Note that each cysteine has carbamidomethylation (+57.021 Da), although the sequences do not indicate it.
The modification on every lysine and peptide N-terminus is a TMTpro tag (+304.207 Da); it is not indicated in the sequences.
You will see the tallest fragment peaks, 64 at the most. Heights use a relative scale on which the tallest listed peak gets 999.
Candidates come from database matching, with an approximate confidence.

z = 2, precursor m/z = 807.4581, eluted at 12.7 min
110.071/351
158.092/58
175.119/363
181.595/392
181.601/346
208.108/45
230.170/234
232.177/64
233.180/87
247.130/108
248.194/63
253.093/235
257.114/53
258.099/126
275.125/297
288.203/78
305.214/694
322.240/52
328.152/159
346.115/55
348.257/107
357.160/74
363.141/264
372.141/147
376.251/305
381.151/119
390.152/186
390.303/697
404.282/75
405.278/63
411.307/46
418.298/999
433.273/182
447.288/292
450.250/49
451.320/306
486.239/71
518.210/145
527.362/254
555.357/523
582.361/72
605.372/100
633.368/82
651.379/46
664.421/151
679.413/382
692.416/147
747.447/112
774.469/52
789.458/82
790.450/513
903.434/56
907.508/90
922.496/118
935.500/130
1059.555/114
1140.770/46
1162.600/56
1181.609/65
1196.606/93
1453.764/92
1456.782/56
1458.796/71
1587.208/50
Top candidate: IHHDQPMK - 0.99
Theoretical neutral mass: 1612.9005 Da | Mass error: +0.7 ppm | Intensity explained: 60% | Backbone bonds with an ion: 6 of 7 | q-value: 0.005 | Measured neutral mass: 1612.902 Da | Residues the ladder does not order: D4-Q5
Matched peaks:
* 418.298 = b1
* 390.303 = a1
* 305.214 = tag ion
* 555.357 = b2
* 790.450 = y4-NH3
* 679.413 = y3
* 110.071 = imm. H
* 451.320 = y1
* 275.125 = internal HH
* 527.362 = a2
* 253.093 = internal HD
* 390.152 = internal HHD
* 664.421 = a3
* 692.416 = b3
* 518.210 = internal HHDQ
* 935.500 = b5
* 381.151 = internal HDQ
* 922.496 = y5
* 1059.555 = y6
* 247.130 = internal HH-CO
* 1196.606 = y7
* 907.508 = a5
* 789.458 = y4-H2O
* 357.160 = internal QPM
* 582.361 = y2

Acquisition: Taxonomy: Mus musculus. Conditions of this sample: material: liver; mixed channels: liver from 8 mouse strains (129S1/SvImJ, A/J, C57BL/6J, CAST/EiJ, NOD/ShiLtJ, NZO/HlLtJ, PWK/PhJ, WSB/EiJ). Digestion of the proteins employed trypsin. The instrument in this experiment was Orbitrap Eclipse; ions were fragmented by HCD.